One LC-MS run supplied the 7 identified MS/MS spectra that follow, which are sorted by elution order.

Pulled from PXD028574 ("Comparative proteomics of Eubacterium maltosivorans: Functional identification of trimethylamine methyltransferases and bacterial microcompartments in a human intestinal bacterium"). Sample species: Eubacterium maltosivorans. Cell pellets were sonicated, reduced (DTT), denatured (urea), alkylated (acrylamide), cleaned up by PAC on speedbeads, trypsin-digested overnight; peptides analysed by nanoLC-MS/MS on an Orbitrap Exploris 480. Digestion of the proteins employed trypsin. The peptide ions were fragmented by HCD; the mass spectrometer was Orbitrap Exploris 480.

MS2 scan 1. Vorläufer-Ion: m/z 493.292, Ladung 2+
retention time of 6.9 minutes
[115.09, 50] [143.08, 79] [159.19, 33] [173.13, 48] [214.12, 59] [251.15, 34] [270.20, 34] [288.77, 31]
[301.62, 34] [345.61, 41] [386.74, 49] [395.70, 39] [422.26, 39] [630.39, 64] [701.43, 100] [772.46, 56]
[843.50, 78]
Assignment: AAAAAVDKIR (prob. 0.90)
Elemental formula: C42H76N14O13
Protein's organism: Eubacterium maltosivorans
Measured neutral mass: 984.569 Da
Peaks accounted for:
[115.09, 50](a2) [143.08, 79](b2) [159.19, 33](unknown) [173.13, 48](unknown) [214.12, 59](b3) [251.15, 34](unknown) [270.20, 34](unknown) [288.77, 31](unknown)
[301.62, 34](unknown) [345.61, 41](unknown) [386.74, 49](y7 2+) [395.70, 39](unknown) [422.26, 39](y8 2+) [630.39, 64](y5) [701.43, 100](y6) [772.46, 56](y7)
[843.50, 78](y8)

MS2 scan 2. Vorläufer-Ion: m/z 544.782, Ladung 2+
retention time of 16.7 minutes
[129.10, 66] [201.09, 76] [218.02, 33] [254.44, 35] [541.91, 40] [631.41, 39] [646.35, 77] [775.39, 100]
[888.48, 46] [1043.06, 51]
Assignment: AELEELTQR (prob. 0.90)
Elemental formula: C45H77N13O18
Protein's organism: Eubacterium maltosivorans
Measured neutral mass: 1087.549 Da
Peaks accounted for:
[129.10, 66](unknown) [201.09, 76](b2) [218.02, 33](unknown) [254.44, 35](unknown) [541.91, 40](unknown) [631.41, 39](unknown) [646.35, 77](y5) [775.39, 100](y6)
[888.48, 46](y7) [1043.06, 51](unknown)

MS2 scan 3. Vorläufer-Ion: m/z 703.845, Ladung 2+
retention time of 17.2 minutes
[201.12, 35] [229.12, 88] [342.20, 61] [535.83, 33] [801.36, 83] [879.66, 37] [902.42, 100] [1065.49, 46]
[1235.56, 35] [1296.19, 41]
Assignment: DILYTPNEENAK (prob. 0.90)
Elemental formula: C61H95N15O23
Protein's organism: Eubacterium maltosivorans
Measured neutral mass: 1405.675 Da
Peaks accounted for:
[201.12, 35](a2) [229.12, 88](b2) [342.20, 61](b3) [535.83, 33](unknown) [801.36, 83](y7) [879.66, 37](unknown) [902.42, 100](y8) [1065.49, 46](y9)
[1235.56, 35](unknown) [1296.19, 41](unknown)

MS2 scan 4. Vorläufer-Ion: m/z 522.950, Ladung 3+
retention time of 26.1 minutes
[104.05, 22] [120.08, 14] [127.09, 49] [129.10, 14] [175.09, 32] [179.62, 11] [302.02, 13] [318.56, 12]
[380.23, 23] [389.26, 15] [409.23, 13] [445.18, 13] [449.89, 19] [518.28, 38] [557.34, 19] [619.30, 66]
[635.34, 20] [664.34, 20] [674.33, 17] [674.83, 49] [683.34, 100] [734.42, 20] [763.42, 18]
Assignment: KFLPAEM[+15.9949]VNFNIK (prob. 0.90)
Elemental formula: C73H115N17O19S
Protein's organism: Eubacterium maltosivorans
Measured neutral mass: 1565.828 Da
Peaks accounted for:
[104.05, 22](imm(M)) [120.08, 14](imm(F)) [127.09, 49](unknown) [129.10, 14](y1-H2O) [175.09, 32](unknown) [179.62, 11](unknown) [302.02, 13](unknown) [318.56, 12](unknown)
[380.23, 23](unknown) [389.26, 15](b3) [409.23, 13](unknown) [445.18, 13](unknown) [449.89, 19](unknown) [518.28, 38](unknown) [557.34, 19](b5) [619.30, 66](unknown)
[635.34, 20](y5) [664.34, 20](unknown) [674.33, 17](unknown) [674.83, 49](unknown) [683.34, 100](unknown) [734.42, 20](y6) [763.42, 18](unknown)

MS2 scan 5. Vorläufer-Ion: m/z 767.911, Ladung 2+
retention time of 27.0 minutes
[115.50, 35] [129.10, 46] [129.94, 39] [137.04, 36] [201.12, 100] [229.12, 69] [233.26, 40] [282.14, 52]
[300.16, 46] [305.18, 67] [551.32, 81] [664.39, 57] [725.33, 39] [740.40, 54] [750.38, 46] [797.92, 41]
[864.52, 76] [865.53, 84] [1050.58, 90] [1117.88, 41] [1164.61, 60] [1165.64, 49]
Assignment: EVAANGESILFVGTK (prob. 0.99)
Elemental formula: C68H111N17O23
Protein's organism: Eubacterium maltosivorans
Measured neutral mass: 1533.807 Da
Peaks accounted for:
[115.50, 35](unknown) [129.10, 46](y1-H2O) [129.94, 39](unknown) [137.04, 36](unknown) [201.12, 100](a2) [229.12, 69](b2) [233.26, 40](unknown) [282.14, 52](b3-H2O)
[300.16, 46](b3) [305.18, 67](y3) [551.32, 81](y5) [664.39, 57](y6) [725.33, 39](unknown) [740.40, 54](unknown) [750.38, 46](unknown) [797.92, 41](unknown)
[864.52, 76](y8) [865.53, 84](y8 isotope) [1050.58, 90](y10) [1117.88, 41](unknown) [1164.61, 60](y11) [1165.64, 49](unknown)

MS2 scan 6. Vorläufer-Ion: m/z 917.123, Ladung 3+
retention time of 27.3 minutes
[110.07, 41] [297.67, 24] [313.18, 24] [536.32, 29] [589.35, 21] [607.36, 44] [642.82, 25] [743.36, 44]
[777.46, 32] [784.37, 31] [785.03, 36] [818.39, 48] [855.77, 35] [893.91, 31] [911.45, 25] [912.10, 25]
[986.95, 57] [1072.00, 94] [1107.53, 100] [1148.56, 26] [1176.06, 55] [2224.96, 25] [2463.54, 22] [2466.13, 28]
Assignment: IALTHAGISVGEDGGSHQSVEDVALMR (prob. 0.90)
Elemental formula: C115H189N35O41S
Protein's organism: Eubacterium maltosivorans
Measured neutral mass: 2748.347 Da
Peaks accounted for:
[110.07, 41](imm(H)) [297.67, 24](unknown) [313.18, 24](unknown) [536.32, 29](b5) [589.35, 21](y5) [607.36, 44](b6) [642.82, 25](y11 2+) [743.36, 44](y14 2+)
[777.46, 32](b8) [784.37, 31](unknown) [785.03, 36](unknown) [818.39, 48](unknown) [855.77, 35](unknown) [893.91, 31](y17 2+) [911.45, 25](parent-NH3 3+) [912.10, 25](unknown)
[986.95, 57](y19 2+) [1072.00, 94](y21 2+) [1107.53, 100](y22 2+) [1148.56, 26](unknown) [1176.06, 55](y23 2+) [2224.96, 25](unknown) [2463.54, 22](unknown) [2466.13, 28](unknown)

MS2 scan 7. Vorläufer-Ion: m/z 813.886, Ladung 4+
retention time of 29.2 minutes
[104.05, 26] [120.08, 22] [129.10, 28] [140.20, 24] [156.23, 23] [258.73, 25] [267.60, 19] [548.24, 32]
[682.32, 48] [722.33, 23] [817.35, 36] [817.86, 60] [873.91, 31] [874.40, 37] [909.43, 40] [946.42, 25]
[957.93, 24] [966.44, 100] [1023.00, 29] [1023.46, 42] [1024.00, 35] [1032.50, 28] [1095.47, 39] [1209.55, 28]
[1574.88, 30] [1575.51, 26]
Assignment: METNEKTNFIINAIDEDNKNHVYTNER (prob. 0.90)
Elemental formula: C137H214N40O50S
Protein's organism: Eubacterium maltosivorans
Measured neutral mass: 3251.515 Da
Peaks accounted for:
[104.05, 26](imm(M)) [120.08, 22](imm(F)) [129.10, 28](unknown) [140.20, 24](unknown) [156.23, 23](unknown) [258.73, 25](unknown) [267.60, 19](unknown) [548.24, 32](b9 2+)
[682.32, 48](y5) [722.33, 23](unknown) [817.35, 36](y13 2+) [817.86, 60](y13 2+ isotope) [873.91, 31](y14 2+) [874.40, 37](unknown) [909.43, 40](y15 2+) [946.42, 25](unknown)
[957.93, 24](y16-NH3 2+) [966.44, 100](y16 2+) [1023.00, 29](y17 2+) [1023.46, 42](unknown) [1024.00, 35](unknown) [1032.50, 28](y8) [1095.47, 39](b9) [1209.55, 28](unknown)
[1574.88, 30](unknown) [1575.51, 26](unknown)